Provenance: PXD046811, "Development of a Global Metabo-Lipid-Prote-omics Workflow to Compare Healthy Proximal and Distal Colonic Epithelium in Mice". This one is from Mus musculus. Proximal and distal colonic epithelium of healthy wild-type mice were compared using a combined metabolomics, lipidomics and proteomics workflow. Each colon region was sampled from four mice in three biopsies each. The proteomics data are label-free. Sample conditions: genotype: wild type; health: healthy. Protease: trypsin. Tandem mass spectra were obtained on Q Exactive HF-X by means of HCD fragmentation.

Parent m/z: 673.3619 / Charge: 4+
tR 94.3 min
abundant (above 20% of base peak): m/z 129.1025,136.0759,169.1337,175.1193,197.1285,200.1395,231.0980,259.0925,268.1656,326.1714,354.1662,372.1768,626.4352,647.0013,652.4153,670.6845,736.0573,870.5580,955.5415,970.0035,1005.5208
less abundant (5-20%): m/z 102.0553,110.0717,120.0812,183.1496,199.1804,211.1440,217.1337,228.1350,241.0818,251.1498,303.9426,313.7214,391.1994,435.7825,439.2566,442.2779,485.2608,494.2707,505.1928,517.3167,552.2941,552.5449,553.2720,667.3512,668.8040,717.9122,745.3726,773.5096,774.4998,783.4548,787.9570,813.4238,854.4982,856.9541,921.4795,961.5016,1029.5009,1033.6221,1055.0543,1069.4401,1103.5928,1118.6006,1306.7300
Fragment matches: 102.0553 a1, 120.0812 Imm-F, 136.0759 Imm-Y, 169.1337 int(PV-CO), 175.1193 y1, 183.1496 int(IP-CO), 197.1285 int(PV), 200.1395 y3-NH3 2+, 211.1440 int(IP), 231.0980 a2, 241.0818 b2-H2O, 259.0925 b2, 268.1656 int(PVA), 313.7214 y5 2+, 354.1662 b3-H2O, 372.1768 b3, 435.7825 y7 2+, 485.2608 b4, 505.1928 int(PEYD), 517.3167 y8 2+, 626.4352 y5, 647.0013 y16 3+, 670.6845 y17 3+, 717.9122 y12 2+, 736.0573 y19 3+, 773.5096 y6, 856.9541 y14 2+, 870.5580 y7, 921.4795 y15 2+, 970.0035 y16 2+, 1005.5208 y17 2+, 1033.6221 y8, 1055.0543 y18 2+, 1103.5928 y19 2+, 1306.7300 y11
Proposed sequence: EEIIPVAPEYDKSGEYPFPLIKR
Confidence in the match: 0.90
Could also be: n/a
Modified residues: none
Chemical formula: C126H192N28O37
Theoretical neutral mass: 2689.4003 Da
Precursor error: +6.7 ppm
Explained intensity: 74%
Precursor neutral mass: 2689.418 Da